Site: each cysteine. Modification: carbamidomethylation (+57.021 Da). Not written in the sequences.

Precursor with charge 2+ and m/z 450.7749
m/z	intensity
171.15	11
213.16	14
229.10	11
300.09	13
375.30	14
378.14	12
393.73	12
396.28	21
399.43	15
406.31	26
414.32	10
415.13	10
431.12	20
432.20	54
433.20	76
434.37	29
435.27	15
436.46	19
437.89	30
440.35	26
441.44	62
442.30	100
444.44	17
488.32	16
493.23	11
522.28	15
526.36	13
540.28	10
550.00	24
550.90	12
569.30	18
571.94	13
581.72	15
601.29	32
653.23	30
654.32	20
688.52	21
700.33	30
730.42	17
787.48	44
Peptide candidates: {"IGEILVEK": "almost certain"}
Chemical formula: C41H73N9O13 | Calculated monoisotopic mass: 899.5328 Da | Mass error: +2.7 ppm | Intensity explained: 23% | Bond coverage: 5 of 7 | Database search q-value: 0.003 | Taxon: Ceratopteris richardii | Neutral mass: 899.535 Da | Order taken from the database: V6-K8
Fragment annotation:
171.15  b2
300.09  b3
375.30  y3
441.44  precursor-H2O²⁺
488.32  y4
526.36  b5
601.29  y5
730.42  y6
787.48  y7

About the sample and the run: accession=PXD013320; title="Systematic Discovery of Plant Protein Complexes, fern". The sample was prepared from Ceratopteris richardii. Proteolysis: trypsin. Acquisition was done on Orbitrap Fusion. Fragment tolerance: 0.5 m/z.